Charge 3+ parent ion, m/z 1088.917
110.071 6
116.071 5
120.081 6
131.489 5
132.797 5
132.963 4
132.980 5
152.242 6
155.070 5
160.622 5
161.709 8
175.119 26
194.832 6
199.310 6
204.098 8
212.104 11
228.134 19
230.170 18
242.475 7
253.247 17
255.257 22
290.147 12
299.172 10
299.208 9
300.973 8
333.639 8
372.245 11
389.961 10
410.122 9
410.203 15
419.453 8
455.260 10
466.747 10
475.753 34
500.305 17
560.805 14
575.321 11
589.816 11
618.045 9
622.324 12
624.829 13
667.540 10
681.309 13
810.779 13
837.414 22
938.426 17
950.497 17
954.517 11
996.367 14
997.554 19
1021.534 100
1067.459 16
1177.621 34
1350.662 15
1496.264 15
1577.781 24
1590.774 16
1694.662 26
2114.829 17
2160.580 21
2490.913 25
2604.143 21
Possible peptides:
1. [TMT6plex]-FGGMGTGLAVGAVAGVLGGIALVEGAEYVEDR	fairly high
Theoretical neutral mass: 3263.7063 Da
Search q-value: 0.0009
From protein: C2 domain-containing protein (KIW84_012713, A0A9D5BID6)
Species: Pisum sativum
Residues the ladder does not order: F1-M4, G5-G7, V10-G11, A12-L17, G18-I20, A21-V23, G25-E30
Peaks accounted for: 120.081 -> immonium F, 175.119 -> y1, 228.134 -> internal-AVG, 230.170 -> tag ion, 290.147 -> y2, 299.172 -> internal-AVGA, 622.324 -> b4, 837.414 -> b7, 938.426 -> y8, 950.497 -> b8, 1021.534 -> b9, 1067.459 -> y9, 1177.621 -> b11, 1350.662 -> y12, 1577.781 -> y15

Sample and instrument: The analysed material came from Lathyrus oleraceus subsp. oleraceus. Sample details: material: seed protein isolate. For digestion, trypsin was used. MS/MS acquired on Q Exactive.